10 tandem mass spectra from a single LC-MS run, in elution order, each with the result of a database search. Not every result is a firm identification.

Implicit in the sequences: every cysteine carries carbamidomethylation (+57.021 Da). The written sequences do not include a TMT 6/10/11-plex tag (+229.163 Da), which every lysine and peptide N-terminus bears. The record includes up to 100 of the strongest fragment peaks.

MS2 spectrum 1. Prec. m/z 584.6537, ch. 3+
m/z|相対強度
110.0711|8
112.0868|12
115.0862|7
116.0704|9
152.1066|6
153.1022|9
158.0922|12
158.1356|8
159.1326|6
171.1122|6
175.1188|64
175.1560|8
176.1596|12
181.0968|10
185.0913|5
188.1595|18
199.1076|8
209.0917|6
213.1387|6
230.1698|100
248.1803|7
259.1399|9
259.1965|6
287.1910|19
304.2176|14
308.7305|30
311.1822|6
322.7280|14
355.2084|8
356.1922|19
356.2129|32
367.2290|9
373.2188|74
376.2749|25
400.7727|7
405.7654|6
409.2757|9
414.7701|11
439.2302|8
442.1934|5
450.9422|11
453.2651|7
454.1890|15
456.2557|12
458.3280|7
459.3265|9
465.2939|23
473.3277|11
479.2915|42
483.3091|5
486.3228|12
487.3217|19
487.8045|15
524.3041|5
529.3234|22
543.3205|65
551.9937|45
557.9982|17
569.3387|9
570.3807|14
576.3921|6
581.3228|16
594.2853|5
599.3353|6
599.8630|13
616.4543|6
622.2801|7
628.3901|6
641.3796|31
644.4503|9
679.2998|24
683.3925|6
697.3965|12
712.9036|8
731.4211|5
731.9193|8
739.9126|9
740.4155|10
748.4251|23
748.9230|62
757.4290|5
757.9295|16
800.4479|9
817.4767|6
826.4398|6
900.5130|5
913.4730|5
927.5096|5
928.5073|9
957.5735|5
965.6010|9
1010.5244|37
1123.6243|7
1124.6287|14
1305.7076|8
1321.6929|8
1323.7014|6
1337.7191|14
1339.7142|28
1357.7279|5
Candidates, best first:
#1 GKPSEQLT[Phospho]PTR	99%
Elemental formula: C67[13C]8H129N18[15N]2O25P | Error: +0.5 ppm | Taxon: Homo sapiens
Fragment ions: y1 = 175.12; y3 = 373.22; b1 = 287.19; b2 = 644.45; b2^2 = 322.73; b4^2 = 414.77; b5 = 957.57; b5^2 = 479.29; b6^2 = 543.32; b7^2 = 599.86; y1-NH3 = 158.09; y2-NH3 = 259.14; y3-H2O = 355.21; y3-NH3 = 356.19; y4-H3PO4 = 456.26; y5-H3PO4 = 569.34; y6-H3PO4 = 697.40; y7-H3PO4 = 826.44; y8-H3PO4 = 913.47; y9-H3PO4 = 1010.52; b4-H2O^2 = 405.77; b8-H3PO4^2 = 641.38; a1 = 259.20; a2 = 616.45; precursor-H3PO4^3 = 551.99; int(PSEQ) = 442.19; Imm-R-NH3 = 112.09; intact tag = 230.17

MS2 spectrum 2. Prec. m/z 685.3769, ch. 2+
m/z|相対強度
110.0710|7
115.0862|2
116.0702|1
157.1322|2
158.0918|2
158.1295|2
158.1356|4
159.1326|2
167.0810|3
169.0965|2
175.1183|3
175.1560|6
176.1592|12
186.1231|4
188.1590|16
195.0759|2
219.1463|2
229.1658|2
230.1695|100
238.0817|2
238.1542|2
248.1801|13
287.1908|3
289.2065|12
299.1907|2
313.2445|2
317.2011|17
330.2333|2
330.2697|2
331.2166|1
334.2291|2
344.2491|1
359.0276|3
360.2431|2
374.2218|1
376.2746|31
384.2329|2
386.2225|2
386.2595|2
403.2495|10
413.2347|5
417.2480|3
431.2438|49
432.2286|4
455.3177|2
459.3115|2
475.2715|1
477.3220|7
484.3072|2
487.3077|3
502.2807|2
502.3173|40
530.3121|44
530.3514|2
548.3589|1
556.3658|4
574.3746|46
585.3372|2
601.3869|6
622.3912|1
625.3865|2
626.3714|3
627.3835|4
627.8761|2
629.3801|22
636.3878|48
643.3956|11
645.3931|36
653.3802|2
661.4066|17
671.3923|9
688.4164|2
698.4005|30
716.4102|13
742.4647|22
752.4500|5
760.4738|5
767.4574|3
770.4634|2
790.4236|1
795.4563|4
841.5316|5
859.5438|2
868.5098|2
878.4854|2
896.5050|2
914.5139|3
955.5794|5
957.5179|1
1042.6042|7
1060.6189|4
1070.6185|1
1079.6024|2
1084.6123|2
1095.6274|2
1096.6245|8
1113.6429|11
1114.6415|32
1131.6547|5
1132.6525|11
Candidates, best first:
#1 SNVVS[Phospho]PTK	99%
Elemental formula: C51[13C]8H103N12[15N]2O20P | Error: -2.0 ppm | Taxon: Homo sapiens
Fragment ions: y1 = 376.27; y2 = 477.32; y3 = 574.37; b1 = 317.20; b2 = 431.24; b3 = 530.31; b4 = 629.38; y2-H2O = 459.31; y3-H2O = 556.37; y4-H3PO4 = 643.40; y5-H3PO4 = 742.46; y6-H3PO4 = 841.53; y7-H3PO4 = 955.58; b2-H2O = 413.23; b5-H3PO4 = 698.40; b6-H3PO4 = 795.46; b7-H3PO4 = 896.51; a1 = 289.21; a2 = 403.25; a3 = 502.32; a4 = 601.39; precursor-H3PO4^2 = 636.39; intact tag = 230.17

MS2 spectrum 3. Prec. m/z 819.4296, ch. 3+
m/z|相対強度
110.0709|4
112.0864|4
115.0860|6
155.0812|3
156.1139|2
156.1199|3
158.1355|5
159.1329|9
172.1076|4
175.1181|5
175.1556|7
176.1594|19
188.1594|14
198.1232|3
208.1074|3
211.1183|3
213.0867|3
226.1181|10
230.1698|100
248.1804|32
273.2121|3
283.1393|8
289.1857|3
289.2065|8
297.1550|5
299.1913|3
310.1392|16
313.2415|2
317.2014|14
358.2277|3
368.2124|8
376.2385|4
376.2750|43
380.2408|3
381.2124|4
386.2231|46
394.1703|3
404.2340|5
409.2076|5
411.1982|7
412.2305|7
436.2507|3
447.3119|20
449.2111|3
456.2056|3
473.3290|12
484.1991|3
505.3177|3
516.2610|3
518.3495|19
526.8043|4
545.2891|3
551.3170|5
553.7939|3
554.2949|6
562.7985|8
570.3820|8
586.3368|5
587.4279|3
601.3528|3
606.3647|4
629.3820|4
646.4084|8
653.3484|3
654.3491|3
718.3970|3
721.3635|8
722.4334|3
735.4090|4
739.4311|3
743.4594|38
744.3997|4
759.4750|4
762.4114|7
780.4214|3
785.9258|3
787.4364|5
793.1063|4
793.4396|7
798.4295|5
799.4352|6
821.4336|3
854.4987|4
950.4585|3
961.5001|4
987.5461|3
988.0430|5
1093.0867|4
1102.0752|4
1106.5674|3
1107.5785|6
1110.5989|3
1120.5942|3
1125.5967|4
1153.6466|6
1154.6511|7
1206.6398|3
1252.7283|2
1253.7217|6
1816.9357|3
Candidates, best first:
#1 SS[Phospho]PSARPPDVPGQQPQAAK	75%
#2 SSPS[Phospho]ARPPDVPGQQPQAAK	20%
Positional isomers that this scan does not fully resolve.
Taxon: Homo sapiens
Fragment ions, taking the likeliest candidate: y1 = 376.28; y2 = 447.31; y3 = 518.35; y4 = 646.41; y5 = 743.46; y9 = 1153.65; y10 = 1252.73; b1 = 317.20; b2 = 484.20; y4-NH3 = 629.38; y6-NH3 = 854.50; b2-H3PO4 = 386.22; b9-H3PO4 = 1106.57; b9-H3PO4^2 = 553.79; a1 = 289.21; a2 = 456.21; int(PGQ) = 283.14; int(PQA) = 297.16; int(PPD) = 310.14; int(PPDV) = 409.21; int(PGQQ) = 411.20; int(PSAR) = 412.23; Imm-R-NH3 = 112.09; intact tag = 230.17; y9 iso1 = 1154.65

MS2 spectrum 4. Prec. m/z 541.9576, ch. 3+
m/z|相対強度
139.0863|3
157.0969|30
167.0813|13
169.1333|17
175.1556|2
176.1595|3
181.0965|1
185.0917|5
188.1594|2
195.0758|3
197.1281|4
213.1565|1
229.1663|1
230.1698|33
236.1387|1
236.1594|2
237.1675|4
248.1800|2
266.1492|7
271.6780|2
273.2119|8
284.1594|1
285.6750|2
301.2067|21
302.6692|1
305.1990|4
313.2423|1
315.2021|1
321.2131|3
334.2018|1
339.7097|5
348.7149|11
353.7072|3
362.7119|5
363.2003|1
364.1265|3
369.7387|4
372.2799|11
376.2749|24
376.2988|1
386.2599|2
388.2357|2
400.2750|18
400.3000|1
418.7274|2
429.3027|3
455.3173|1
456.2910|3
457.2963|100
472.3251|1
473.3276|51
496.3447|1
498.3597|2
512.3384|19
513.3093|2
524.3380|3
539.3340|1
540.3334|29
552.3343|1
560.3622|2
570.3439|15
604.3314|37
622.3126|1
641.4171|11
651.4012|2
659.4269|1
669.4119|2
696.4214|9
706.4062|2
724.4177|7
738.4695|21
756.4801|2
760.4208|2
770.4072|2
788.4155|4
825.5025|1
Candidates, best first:
#1 AVGM[Oxidation]PSPVS[Phospho]PK	99%
Elemental formula: C63[13C]8H121N14[15N]2O22PS | Error: +0.1 ppm | Taxon: Homo sapiens
Fragment ions: y1 = 376.27; y2 = 473.33; y2^2 = 237.17; y5^2 = 418.73; b1 = 301.21; b2 = 400.28; b3 = 457.30; b4 = 604.33; b6 = 788.42; y2-H2O = 455.32; y3-H2O = 622.31; y3-H3PO4^2 = 271.68; y4-H3PO4 = 641.42; y4-H3PO4^2 = 321.21; y5-H3PO4 = 738.47; y5-H3PO4^2 = 369.74; y6-H3PO4 = 825.50; b4-CH4SO = 540.33; b6-CH4SO = 724.42; b6-H2O = 770.41; a1 = 273.21; a2 = 372.28; a3 = 429.30; a6 = 760.42; int(VG) = 157.10; int(PS-H2O) = 167.08; int(PV-CO) = 169.13; int(PS) = 185.09; int(PV) = 197.13; int(SPV-H2O) = 266.15; int(SPV) = 284.16; int(PVS[Phospho]) = 364.13; intact tag = 230.17

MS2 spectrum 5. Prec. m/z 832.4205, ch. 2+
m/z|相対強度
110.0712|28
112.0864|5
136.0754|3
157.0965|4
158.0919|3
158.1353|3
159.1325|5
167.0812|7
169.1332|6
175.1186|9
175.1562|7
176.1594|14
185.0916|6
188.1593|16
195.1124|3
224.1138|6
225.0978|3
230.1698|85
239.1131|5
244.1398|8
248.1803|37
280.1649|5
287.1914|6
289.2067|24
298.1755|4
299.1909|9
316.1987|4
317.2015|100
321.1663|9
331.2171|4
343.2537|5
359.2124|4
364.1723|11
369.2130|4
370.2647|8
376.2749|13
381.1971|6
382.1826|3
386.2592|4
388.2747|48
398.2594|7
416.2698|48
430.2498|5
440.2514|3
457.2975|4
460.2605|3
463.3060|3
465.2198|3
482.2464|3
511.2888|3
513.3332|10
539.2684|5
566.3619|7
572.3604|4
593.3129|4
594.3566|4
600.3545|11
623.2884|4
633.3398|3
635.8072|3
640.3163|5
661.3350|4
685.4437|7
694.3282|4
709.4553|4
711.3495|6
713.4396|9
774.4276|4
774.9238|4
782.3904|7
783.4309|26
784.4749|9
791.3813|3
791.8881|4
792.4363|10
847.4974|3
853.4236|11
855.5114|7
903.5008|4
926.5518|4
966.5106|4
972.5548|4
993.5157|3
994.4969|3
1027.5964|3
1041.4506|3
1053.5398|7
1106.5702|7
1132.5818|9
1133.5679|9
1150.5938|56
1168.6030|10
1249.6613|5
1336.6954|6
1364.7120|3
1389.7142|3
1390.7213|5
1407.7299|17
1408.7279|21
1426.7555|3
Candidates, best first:
#1 SVPSIAAATGTHS[Phospho]R	85%
#2 SVPSIAAATGT[Phospho]HSR	15%
Positional isomers that this scan does not fully resolve.
Elemental formula: C64[13C]4H116N20[15N]O25P | Error: -1.7 ppm | Taxon: Homo sapiens
Fragment ions, taking the likeliest candidate: y1 = 175.12; b1 = 317.20; b2 = 416.27; b4 = 600.35; b5 = 713.44; b6 = 784.47; b7 = 855.51; b8 = 926.55; b9 = 1027.60; y1-NH3 = 158.09; y2-H3PO4 = 244.14; y3-H3PO4 = 381.20; y4-H3PO4 = 482.25; y5-H3PO4 = 539.27; y6-H3PO4 = 640.32; y7-H3PO4 = 711.35; y8-H3PO4 = 782.39; y9-H3PO4 = 853.42; y10-H3PO4 = 966.51; y11-H3PO4 = 1053.54; y12-H3PO4 = 1150.59; y13-H3PO4 = 1249.66; b2-H2O = 398.26; a1 = 289.21; a2 = 388.27; a4 = 572.36; a5 = 685.44; precursor-H3PO4^2 = 783.43; int(PS-CO) = 157.10; int(PS-H2O) = 167.08; int(PS) = 185.09; int(TH) = 239.11; int(PSI-H2O) = 280.16; int(PSI) = 298.18; int(PSIA) = 369.21; int(PSIAA) = 440.25; int(PSIAAA) = 511.29; Imm-H = 110.07; Imm-R-NH3 = 112.09; intact tag = 230.17

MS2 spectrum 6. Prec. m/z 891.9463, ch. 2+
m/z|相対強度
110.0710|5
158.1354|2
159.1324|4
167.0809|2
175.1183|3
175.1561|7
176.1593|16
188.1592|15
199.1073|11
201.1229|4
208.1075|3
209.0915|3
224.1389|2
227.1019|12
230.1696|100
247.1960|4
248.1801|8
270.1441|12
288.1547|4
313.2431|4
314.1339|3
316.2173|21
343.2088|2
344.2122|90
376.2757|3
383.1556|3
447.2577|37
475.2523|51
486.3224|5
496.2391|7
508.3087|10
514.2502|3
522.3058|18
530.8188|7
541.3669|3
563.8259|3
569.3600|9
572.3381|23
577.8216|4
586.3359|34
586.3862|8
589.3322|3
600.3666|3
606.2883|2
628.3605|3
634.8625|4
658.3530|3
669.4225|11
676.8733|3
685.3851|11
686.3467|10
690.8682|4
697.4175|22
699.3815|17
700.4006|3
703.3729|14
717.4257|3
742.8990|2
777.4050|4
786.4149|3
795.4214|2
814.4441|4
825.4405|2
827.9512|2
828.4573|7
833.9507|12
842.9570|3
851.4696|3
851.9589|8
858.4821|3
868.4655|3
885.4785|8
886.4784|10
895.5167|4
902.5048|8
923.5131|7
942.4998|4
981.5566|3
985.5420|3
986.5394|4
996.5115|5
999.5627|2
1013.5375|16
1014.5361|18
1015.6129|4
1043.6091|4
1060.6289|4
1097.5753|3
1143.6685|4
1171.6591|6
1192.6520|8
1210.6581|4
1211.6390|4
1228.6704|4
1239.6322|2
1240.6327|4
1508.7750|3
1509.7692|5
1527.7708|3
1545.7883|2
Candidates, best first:
#1 NMPNKQPESS[Phospho]L	90%
#2 NMPNKQPES[Phospho]SL	10%
Positional isomers that this scan does not fully resolve.
Elemental formula: C67[13C]8H126N17[15N]2O26PS | Error: -0.5 ppm | Taxon: Homo sapiens
Fragment ions, taking the likeliest candidate: b1 = 344.21; b2 = 475.25; b4 = 686.35; b5 = 1043.61; b5^2 = 522.31; b6 = 1171.66; b6^2 = 586.34; b7^2 = 634.86; b8^2 = 699.38; b9^2 = 742.90; y2-H3PO4 = 201.12; y3-H3PO4 = 288.15; y5-H3PO4 = 514.25; y7-H3PO4 = 999.56; y9-H3PO4 = 1210.66; b6-NH3^2 = 577.82; b8-NH3^2 = 690.87; b10-H3PO4^2 = 777.41; a1 = 316.22; a2 = 447.26; a4 = 658.35; a5 = 1015.61; a6 = 1143.67; precursor-H3PO4^2 = 842.96; int(PES) = 314.13; int(PNK) = 569.36; int(NKQ) = 600.37; int(PNKQ) = 697.42; int(MPNK) = 700.40; int(PNKQPE) = 923.51; intact tag = 230.17

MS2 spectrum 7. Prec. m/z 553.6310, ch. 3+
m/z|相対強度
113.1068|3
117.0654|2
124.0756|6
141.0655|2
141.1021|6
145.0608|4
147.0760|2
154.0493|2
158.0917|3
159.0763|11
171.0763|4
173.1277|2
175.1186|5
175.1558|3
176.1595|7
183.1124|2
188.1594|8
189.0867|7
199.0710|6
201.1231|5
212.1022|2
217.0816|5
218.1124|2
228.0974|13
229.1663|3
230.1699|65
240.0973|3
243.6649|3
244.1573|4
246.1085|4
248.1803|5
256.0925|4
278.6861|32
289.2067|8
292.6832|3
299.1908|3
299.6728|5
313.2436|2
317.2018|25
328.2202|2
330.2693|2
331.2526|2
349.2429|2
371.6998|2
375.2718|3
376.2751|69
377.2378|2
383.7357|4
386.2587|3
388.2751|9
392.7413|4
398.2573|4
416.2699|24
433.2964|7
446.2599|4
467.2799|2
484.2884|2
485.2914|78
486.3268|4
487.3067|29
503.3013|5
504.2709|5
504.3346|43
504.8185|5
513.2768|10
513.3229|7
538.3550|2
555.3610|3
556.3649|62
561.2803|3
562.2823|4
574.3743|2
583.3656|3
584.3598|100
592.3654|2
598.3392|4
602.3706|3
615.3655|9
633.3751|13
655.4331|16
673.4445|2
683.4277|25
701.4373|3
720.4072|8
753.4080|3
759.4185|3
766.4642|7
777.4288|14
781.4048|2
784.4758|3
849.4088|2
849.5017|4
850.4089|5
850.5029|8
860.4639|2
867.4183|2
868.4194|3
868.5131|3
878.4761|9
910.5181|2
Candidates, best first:
#1 SVS[Phospho]VVTGSEQK	99%
Elemental formula: C62[13C]8H122N15[15N]2O26P | Error: +1.1 ppm | Taxon: Homo sapiens
Fragment ions: y1 = 376.28; y2 = 504.33; y3 = 633.38; y4 = 720.41; y5 = 777.43; y6 = 878.48; b1 = 317.20; b2 = 416.27; b5 = 781.40; y2-NH3 = 487.31; y2-NH3^2 = 244.16; y3-H2O = 615.37; y5-H2O = 759.42; y6-H2O = 860.46; b2-H2O = 398.26; b3-H3PO4 = 485.29; b4-H3PO4 = 584.36; b5-H3PO4 = 683.43; b6-H3PO4 = 784.48; a1 = 289.21; a2 = 388.28; a5 = 753.41; int(GS-CO) = 117.07; int(TG-H2O) = 141.07; int(GS) = 145.06; int(TG) = 159.08; int(VT-CO) = 173.13; int(VT-H2O) = 183.11; int(SE-CO) = 189.09; int(SE-H2O) = 199.07; int(VT) = 201.12; int(SE) = 217.08; int(TGS-H2O) = 228.10; int(TGS) = 246.11; intact tag = 230.17

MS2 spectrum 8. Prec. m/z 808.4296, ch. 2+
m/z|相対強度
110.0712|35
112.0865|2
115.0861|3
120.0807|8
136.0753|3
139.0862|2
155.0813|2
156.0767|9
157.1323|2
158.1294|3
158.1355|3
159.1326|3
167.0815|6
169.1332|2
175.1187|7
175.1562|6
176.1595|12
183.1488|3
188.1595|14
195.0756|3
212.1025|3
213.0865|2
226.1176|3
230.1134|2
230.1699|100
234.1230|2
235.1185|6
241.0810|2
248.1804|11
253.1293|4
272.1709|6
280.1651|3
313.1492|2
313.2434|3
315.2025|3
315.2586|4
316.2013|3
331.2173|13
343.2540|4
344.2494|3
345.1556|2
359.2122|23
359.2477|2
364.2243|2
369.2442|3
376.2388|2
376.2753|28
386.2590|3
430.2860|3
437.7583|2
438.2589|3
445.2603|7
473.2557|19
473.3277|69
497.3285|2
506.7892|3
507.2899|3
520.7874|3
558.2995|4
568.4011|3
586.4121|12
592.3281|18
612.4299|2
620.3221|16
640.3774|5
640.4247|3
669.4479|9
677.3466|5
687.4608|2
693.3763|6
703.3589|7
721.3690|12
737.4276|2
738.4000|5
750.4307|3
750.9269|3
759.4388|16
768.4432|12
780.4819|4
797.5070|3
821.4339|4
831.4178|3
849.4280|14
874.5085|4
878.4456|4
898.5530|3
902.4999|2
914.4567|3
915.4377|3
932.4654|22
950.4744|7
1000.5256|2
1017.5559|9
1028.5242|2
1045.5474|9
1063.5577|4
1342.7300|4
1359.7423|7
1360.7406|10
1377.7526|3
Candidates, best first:
#1 ENFTQT[Phospho]LPK	99%
Elemental formula: C64[13C]8H117N14[15N]2O23P | Error: +1.4 ppm | Taxon: Homo sapiens
Fragment ions: y1 = 376.28; y2 = 473.33; y3 = 586.41; b1 = 359.21; b2 = 473.26; b3 = 620.32; b4 = 721.37; b5 = 849.43; y1-NH3 = 359.25; y3-H2O = 568.40; y4-H3PO4 = 669.45; y5-H3PO4 = 797.51; y6-H3PO4 = 898.55; b4-H2O = 703.36; b5-H2O = 831.42; b6-H3PO4 = 932.47; b7-H3PO4 = 1045.55; a1 = 331.22; a2 = 445.26; a3 = 592.33; a4 = 693.38; a5 = 821.43; precursor-H3PO4^2 = 759.44; int(TQ-H2O) = 212.10; int(TQ) = 230.11; Imm-F = 120.08; intact tag = 230.17

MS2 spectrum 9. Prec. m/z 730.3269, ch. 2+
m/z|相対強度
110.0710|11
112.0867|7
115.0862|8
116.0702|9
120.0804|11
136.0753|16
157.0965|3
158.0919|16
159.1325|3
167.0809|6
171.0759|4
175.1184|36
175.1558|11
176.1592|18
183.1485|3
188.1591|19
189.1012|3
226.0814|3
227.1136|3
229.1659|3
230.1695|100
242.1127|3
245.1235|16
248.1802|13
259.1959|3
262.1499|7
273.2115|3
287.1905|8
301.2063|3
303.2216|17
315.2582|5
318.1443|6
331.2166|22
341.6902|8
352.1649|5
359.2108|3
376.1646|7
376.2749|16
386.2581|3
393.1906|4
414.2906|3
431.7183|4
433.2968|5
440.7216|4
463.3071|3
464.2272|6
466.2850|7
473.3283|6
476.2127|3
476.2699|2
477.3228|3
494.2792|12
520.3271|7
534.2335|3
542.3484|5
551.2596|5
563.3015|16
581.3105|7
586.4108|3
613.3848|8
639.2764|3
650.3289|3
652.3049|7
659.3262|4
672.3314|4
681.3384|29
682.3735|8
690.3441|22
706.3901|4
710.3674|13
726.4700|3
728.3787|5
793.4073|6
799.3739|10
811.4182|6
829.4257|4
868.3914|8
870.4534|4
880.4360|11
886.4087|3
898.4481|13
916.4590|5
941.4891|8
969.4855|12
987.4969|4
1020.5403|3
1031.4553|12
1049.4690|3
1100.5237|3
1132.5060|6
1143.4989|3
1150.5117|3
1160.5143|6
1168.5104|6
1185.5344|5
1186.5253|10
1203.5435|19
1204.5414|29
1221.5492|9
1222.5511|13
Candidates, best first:
#1 TYS[Phospho]FTSAMSR	95%
Elemental formula: C57[13C]4H96N14[15N]O22PS | Error: -1.7 ppm | Taxon: Homo sapiens
Fragment ions: y1 = 175.12; y2 = 262.15; y3 = 393.19; y4 = 464.23; y5 = 551.26; y6 = 652.30; y7 = 799.37; b1 = 331.22; b2 = 494.28; y1-NH3 = 158.09; y2-NH3 = 245.12; y3-NH3 = 376.16; y5-NH3 = 534.23; y6-NH3^2 = 318.14; y8-H3PO4 = 868.39; y9-H3PO4 = 1031.46; b2-H2O = 476.27; b3-H3PO4 = 563.30; b4-H3PO4 = 710.37; b5-H3PO4 = 811.42; b6-H3PO4 = 898.45; b7-H3PO4 = 969.49; b8-H3PO4 = 1100.52; a1 = 303.22; a2 = 466.29; precursor-H3PO4^2 = 681.34; Imm-R-NH3 = 112.09; Imm-F = 120.08; Imm-Y = 136.08; intact tag = 230.17

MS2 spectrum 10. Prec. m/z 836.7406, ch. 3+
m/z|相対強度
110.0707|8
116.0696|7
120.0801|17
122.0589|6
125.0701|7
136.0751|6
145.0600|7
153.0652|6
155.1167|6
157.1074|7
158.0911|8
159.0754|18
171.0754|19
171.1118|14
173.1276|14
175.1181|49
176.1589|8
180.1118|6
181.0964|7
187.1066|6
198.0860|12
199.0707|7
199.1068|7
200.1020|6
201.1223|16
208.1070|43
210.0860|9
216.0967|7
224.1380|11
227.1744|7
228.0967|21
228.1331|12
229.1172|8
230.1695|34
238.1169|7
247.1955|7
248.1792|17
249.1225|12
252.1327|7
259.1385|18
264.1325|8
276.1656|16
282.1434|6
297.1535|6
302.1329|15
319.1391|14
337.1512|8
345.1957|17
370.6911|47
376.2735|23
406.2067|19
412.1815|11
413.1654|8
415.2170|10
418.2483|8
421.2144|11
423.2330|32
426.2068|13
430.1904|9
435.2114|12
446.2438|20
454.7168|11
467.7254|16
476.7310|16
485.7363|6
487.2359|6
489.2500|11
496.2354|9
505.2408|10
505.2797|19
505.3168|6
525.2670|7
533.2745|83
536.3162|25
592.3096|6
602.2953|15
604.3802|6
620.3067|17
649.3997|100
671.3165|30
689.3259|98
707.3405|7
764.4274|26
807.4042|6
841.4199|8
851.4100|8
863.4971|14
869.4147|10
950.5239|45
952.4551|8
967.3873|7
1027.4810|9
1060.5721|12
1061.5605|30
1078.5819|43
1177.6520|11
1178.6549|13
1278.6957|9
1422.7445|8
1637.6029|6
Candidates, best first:
#1 DTSSS[Phospho]PTTGSTVQSVDLIFTR	65%
#2 DTSSSPT[Phospho]TGSTVQSVDLIFTR	20%
#3 DTSSSPTT[Phospho]GSTVQSVDLIFTR	10%
Positional isomers that this scan does not fully resolve.
Taxon: Homo sapiens
Fragment ions, taking the likeliest candidate: y1 = 175.12; y2 = 276.17; y3 = 423.23; y4 = 536.32; y5 = 649.40; y6 = 764.43; y7 = 863.50; y8 = 950.52; y9 = 1078.58; y10 = 1177.65; y11 = 1278.70; y13 = 1422.74; b1 = 345.20; b2 = 446.24; b3 = 533.27; b4 = 620.31; y1-H2O = 157.11; y1-NH3 = 158.09; y2-NH3 = 259.14; y3-NH3 = 406.21; y9-H2O = 1060.57; y9-NH3 = 1061.56; b4-H2O = 602.30; b5-H3PO4 = 689.33; b7-H2O = 967.39; a2 = 418.25; a3 = 505.28; a4 = 592.31; int(GS) = 145.06; int(TG) = 159.08; int(PT-CO) = 171.11; int(TV-CO) = 173.13; int(PT-H2O) = 181.10; int(SV) = 187.11; int(QS-H2O) = 198.09; int(PT) = 199.11; int(TV) = 201.12; int(QS) = 216.10; int(LI) = 227.17; int(VQ) = 228.13; int(DL) = 229.12; int(FT) = 249.12; int(SVD) = 302.13; int(SVDL) = 415.22; int(QSVD) = 430.19; Imm-F = 120.08; intact tag = 230.17; y10 iso1 = 1178.65

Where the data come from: Taxon: Homo sapiens. Sample details: strain: KKU-100; material: biliary tract cancer cells; extract: IMAC phosphopeptide enrichment. Digestion enzyme: trypsin. Data were collected on Q Exactive.